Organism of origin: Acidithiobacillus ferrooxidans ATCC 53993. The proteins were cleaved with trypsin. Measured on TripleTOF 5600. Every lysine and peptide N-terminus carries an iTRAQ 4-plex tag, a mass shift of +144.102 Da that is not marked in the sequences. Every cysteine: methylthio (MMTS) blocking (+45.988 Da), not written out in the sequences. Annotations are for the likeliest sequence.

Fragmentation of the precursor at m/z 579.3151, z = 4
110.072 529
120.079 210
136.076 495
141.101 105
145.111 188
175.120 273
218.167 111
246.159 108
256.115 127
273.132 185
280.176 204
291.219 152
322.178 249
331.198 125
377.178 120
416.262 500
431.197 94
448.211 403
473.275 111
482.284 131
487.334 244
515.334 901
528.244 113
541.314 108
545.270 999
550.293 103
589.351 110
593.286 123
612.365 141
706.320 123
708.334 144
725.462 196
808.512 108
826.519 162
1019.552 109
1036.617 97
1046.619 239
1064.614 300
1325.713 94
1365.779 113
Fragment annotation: 110.072 (imm(H)), 136.076 (imm(Y)), 145.111 (tag ion), 175.120 (y1+), 246.159 (b1+), 377.178 (y3+), 416.262 (b3+), 448.211 (y4+), 482.284 (b8++), 487.334 (a4+), 515.334 (b4+), 528.244 (y5-NH3+), 545.270 (y5+), 589.351 (b10++), 708.334 (y6+), 725.462 (b6+), 808.512 (b7-H2O+), 826.519 (b7+), 1046.619 (b9-H2O+), 1064.614 (b9+), 1365.779 (b12+)
Sequence: TLGVPITHTLMGLGAYPASDR
Match confidence: 99%
Mods: only the fixed ones
Elemental formula: C100[13C]3H168N27[15N]O30S
Calculated monoisotopic mass: 2313.2273 Da
Precursor mass error: +1.7 ppm
Share of listed intensity explained: 71%
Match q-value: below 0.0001
Source protein: Acetolactate synthase (ilvB, B7J641)
Protein's organism: Acidithiobacillus ferrooxidans
Precursor neutral mass: 2313.231 Da
Stretches of unproven order: L2-G3, P5-I6, M11-G12, L13-A15, S19-D20